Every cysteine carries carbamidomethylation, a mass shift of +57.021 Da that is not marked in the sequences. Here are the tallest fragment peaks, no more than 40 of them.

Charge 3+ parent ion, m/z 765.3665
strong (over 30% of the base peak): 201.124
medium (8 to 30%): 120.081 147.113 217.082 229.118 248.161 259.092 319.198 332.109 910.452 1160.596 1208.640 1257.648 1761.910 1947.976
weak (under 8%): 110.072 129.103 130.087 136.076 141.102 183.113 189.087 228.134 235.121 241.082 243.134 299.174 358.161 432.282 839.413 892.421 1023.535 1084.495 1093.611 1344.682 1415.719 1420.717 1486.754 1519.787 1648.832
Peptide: DIEESSFAASPHLAYEDIATK
How sure: 0.99
PTMs: none
Formula: C101H152N24O37
Calculated mass: 2293.0750 Da
Mass error: +1.2 ppm
Matched intensity: 75%
Backbone bonds with an ion: 14 of 20
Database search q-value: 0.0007
Precursor neutral mass: 2293.078 Da
Order taken from the database: D1-I2, E4-F7, Y15-D17
What each peak is: 201.124 = a2, 229.118 = b2, 1257.648 = y11, 120.081 = imm(F), 248.161 = y2, 147.113 = y1, 1160.596 = y10, 910.452 = y8, 217.082 = int(ES), 319.198 = y3, 259.092 = int(EE), 129.103 = y1-18, 241.082 = int(EE-18), 1023.535 = y9, 235.121 = int(PH), 1486.754 = y14, 136.076 = imm(Y), 358.161 = b3, 432.282 = y4, 189.087 = int(ES-28), 1415.719 = y13, 1344.682 = y12, 130.087 = y1-17, 110.072 = imm(H), 839.413 = y7, 243.134 = int(IE)

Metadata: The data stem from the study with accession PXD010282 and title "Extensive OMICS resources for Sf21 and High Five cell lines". Organisms in this study: Spodoptera frugiperda and Trichoplusia ni. Experimental condition: strain: Sf21; material: cells; extract: tryptic peptides, high pH reversed-phase prefractionated; method: MaxQuant Andromeda peak list, HCD FTMS. The protease here was trypsin. Peaks come from MaxQuant's processed lists, in which most multiply charged fragments are given as 1+.